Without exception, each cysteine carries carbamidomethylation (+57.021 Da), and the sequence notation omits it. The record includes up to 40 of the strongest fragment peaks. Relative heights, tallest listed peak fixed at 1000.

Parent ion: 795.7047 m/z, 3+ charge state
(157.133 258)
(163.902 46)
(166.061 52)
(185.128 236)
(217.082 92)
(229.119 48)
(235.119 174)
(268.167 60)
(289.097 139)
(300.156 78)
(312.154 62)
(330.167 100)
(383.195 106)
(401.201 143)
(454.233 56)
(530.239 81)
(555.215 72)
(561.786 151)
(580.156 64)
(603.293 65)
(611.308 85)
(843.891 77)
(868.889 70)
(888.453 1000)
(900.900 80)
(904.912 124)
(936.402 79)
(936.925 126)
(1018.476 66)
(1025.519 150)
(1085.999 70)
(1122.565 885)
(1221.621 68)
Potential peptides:
- ALTDLADSM(+15.99)DDVPHPNASAVSSR - high
Mods: oxidation on M9; Elemental formula: C97H157N29O39S; Bond coverage: 8 of 22; Protein match: DNA replication licensing factor MCM3 (MCM3, P24279); Protein positions: 128-150; Measured neutral mass: 2384.092 Da
What each peak is: {"157.133": "a2", "185.128": "b2", "217.082": "int(TD)", "229.119": "int(DL)", "235.119": "int(PH)", "268.167": "b3-H2O", "300.156": "int(DLA)", "312.154": "int(DVP)", "330.167": "int(LTD)", "383.195": "b4-H2O", "401.201": "b4", "561.786": "y11++", "611.308": "y12++", "868.889": "y17-CH4SO++", "888.453": "y9", "900.900": "y17++", "936.402": "y18++", "1025.519": "y10", "1122.565": "y11", "1221.621": "y12"}

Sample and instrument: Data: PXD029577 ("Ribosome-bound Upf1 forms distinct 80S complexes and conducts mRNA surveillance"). Source organism: Saccharomyces cerevisiae. Sample details: method: Orbitrap Fusion Lumos, C-terminal FLAG tag dataset. Digestion: trypsin.